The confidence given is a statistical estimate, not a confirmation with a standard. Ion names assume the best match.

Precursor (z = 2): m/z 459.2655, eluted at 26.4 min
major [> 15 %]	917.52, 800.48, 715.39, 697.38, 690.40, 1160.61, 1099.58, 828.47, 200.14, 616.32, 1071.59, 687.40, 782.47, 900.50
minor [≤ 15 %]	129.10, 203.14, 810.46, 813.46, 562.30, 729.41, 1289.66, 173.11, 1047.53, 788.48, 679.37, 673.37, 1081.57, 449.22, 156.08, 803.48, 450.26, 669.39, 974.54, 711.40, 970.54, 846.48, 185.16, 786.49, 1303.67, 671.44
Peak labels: p (917.52); y6 (690.40); a2 (200.14); y5 (562.30); y6-NH3 (673.37); y4 (449.22); y7 (803.48); p-H2O++ (450.26)
Rank 1: NIKIKNGM [0.90]; else AGVPSRFLA [0.05]
More than one peptide fits the precursor and some of the fragments.
Monoisotopic mass: 916.5164 Da; Bond coverage: 4 of 7; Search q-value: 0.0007; Protein match: Ubiquitin carboxyl-terminal hydrolase 14 (USP14, P54578); Residues: 60-67; Neutral mass: 916.516 Da

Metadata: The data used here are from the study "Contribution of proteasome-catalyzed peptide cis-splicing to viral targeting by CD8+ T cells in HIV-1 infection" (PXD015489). The sample was prepared from Homo sapiens. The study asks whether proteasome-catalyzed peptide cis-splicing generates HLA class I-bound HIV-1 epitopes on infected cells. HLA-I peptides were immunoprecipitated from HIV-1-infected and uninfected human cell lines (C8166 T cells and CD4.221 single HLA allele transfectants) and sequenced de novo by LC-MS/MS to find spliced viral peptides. Recorded for this sample: strain: C8166; material: T cell line cells; treatment: uninfected; extract: HLA class I-bound peptides (W6/32 immunoprecipitation). The analysis was done without digesting the sample with a protease. MS instrument: Orbitrap Fusion Lumos.